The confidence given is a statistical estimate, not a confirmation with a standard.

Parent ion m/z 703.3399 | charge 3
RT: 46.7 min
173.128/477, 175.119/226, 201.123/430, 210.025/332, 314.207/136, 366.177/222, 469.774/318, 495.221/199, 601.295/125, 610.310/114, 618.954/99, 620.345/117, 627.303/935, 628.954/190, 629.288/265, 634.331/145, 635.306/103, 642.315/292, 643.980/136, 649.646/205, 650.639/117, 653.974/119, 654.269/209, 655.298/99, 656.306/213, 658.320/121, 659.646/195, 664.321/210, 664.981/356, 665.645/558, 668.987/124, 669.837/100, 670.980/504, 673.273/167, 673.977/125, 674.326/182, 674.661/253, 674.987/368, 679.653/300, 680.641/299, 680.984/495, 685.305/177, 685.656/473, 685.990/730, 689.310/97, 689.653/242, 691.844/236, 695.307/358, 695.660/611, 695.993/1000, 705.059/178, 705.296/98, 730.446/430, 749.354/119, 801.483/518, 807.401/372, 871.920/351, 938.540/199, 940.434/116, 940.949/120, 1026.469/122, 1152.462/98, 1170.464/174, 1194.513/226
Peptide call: IDHEMQDETAHASLLIER 90%
Intensity explained: 31%; Precursor neutral mass: 2106.998 Da
Assignments: y1 = 175.12, a2 = 201.12, internal SLL = 314.21, b3 = 366.18, y8(2+) = 469.77, b4 = 495.22, y16(3+) = 627.30, b11(2+) = 654.27, y17(3+) = 665.65, y6 = 730.45, y7 = 801.48, y14(2+) = 807.40, y15(2+) = 871.92, y8 = 938.54, b10-H2O = 1152.46, b10 = 1170.46

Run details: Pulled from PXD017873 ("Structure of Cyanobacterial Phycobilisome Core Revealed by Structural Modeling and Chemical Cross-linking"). The sample was obtained from Synechocystis sp. PCC 6803 substr. GT-S. Digested with trypsin. These spectra were measured on Q Exactive HF.